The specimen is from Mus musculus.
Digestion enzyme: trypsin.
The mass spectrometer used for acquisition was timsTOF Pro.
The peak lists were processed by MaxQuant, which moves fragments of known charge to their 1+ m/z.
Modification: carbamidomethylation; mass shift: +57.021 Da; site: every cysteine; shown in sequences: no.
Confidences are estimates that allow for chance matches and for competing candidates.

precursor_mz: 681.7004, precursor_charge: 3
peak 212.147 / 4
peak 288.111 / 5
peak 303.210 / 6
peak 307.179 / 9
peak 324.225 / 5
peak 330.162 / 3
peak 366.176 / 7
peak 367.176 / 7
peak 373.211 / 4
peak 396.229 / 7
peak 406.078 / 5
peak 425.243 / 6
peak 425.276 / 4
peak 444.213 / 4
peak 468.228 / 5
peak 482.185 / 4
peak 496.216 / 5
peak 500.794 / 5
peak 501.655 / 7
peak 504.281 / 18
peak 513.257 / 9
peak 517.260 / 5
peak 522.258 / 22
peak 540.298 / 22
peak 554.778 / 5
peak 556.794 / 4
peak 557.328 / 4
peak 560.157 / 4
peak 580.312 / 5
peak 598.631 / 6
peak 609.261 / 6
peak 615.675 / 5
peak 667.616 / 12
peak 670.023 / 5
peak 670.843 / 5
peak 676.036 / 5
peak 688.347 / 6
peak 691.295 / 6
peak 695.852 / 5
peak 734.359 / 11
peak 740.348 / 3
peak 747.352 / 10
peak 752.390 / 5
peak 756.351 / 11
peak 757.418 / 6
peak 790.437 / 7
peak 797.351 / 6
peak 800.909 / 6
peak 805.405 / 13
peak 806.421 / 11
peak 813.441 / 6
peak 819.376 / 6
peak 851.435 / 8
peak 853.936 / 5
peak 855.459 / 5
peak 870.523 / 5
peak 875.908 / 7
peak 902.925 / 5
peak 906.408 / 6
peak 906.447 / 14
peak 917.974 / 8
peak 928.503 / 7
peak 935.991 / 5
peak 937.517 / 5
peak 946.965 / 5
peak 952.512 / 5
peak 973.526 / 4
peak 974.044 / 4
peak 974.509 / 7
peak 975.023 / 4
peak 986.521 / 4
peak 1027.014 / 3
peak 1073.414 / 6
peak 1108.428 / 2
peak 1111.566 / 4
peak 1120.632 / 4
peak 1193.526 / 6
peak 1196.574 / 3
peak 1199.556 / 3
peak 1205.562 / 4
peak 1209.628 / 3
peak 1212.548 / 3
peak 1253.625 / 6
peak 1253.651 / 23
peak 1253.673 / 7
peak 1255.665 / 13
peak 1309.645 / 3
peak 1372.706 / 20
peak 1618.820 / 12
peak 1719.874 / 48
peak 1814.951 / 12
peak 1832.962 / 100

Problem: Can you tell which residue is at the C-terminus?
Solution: The residue is arginine (R).

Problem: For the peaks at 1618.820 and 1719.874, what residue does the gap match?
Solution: The residue matching the gap of 101.054 is threonine (T), residue mass 101.048.

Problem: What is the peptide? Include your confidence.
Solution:
1. PILTDIHPLHTTAESLER 99%

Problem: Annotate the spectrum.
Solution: 324.23 is b3 | 366.18 is internal-DIH | 425.28 is b4 | 500.79 is b9++ | 504.28 is y4 | 513.26 is y9-H2O++ | 522.26 is y9++ | 540.30 is b5 | 676.04 is precursor-NH3+++ | 695.85 is y12++ | 752.39 is y13++ | 790.44 is b7 | 800.91 is y14-H2O++ | 805.41 is y7 | 851.44 is y15-H2O++ | 906.45 is y8 | 973.53 is y17++ | 1253.65 is y11 | 1372.71 is y12-H2O | 1618.82 is y14 | 1719.87 is y15 | 1814.95 is y16-H2O | 1832.96 is y16